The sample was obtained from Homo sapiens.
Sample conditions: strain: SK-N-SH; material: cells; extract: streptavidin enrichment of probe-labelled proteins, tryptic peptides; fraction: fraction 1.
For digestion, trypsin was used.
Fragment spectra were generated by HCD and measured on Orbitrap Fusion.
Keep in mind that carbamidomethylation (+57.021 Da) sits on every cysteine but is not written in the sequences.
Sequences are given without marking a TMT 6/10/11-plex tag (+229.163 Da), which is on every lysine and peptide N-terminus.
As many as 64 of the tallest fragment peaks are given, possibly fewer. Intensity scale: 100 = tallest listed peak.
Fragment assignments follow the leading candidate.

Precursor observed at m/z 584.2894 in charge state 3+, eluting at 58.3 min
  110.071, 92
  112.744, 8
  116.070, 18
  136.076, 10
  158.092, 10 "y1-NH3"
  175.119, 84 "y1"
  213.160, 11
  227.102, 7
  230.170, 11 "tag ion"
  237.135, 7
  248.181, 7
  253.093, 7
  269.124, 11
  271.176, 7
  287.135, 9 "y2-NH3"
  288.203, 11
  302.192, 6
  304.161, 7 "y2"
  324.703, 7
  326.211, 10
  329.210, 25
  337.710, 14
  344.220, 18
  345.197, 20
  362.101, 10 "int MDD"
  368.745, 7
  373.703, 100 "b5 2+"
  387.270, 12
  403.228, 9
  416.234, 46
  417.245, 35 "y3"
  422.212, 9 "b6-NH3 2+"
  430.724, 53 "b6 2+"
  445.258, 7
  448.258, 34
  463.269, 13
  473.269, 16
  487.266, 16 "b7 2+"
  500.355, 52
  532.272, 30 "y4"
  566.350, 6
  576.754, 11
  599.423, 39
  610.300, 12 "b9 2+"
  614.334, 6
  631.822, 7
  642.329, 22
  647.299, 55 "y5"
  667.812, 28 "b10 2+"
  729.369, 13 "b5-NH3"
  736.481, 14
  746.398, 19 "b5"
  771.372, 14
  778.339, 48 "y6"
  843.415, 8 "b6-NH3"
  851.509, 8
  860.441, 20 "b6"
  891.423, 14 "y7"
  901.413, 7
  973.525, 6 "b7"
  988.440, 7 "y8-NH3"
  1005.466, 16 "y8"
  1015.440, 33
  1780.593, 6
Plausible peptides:
* RGSTDNLMDDIER - 99%
Chemical formula: C67[13C]4H120N21[15N]O27S
Explained intensity: 48%
Protein: T-complex protein 1 subunit theta (CCT8, P50990)
Protein positions: 378-390
Species: Homo sapiens
Precursor neutral mass: 1749.846 Da
Cleavage: one end was not made by the enzyme